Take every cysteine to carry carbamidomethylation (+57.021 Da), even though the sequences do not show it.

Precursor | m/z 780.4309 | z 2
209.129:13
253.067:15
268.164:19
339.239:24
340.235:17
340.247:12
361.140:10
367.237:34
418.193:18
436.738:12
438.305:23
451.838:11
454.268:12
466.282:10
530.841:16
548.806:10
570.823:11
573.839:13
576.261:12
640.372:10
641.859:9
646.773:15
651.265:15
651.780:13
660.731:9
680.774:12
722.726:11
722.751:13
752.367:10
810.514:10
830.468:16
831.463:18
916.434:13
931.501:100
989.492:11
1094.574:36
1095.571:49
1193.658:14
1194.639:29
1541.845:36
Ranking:
1) GPLVVYTEEQLALK (90%)
Modified residues: none
Calculated mass: 1558.8607 Da
Intensity explained: 39%
Bond coverage: 5 of 13
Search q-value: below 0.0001
Source protein: Cordon-bleu WH2 repeat protein like 1 (COBLL1, A0A3Q1NNE9)
Location: 740-753
Fragment ions:
ion	m/z
y_7+	830.47
y_8+ +T	931.50
y_9+ +Y	1094.57
y_10+ +V	1193.66
b_3+ +GPL	268.16
b_4+ +V	367.24
a_4+	339.24
y_9+ isotope	1095.57

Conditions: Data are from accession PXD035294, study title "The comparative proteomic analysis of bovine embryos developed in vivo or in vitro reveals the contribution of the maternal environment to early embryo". Sampled organism(s): Bos taurus. Conditions of this sample: material: pool of 4 embryos; time: 8-12 cell stage. Enzymatic digestion was performed using trypsin. The spectra were recorded on timsTOF.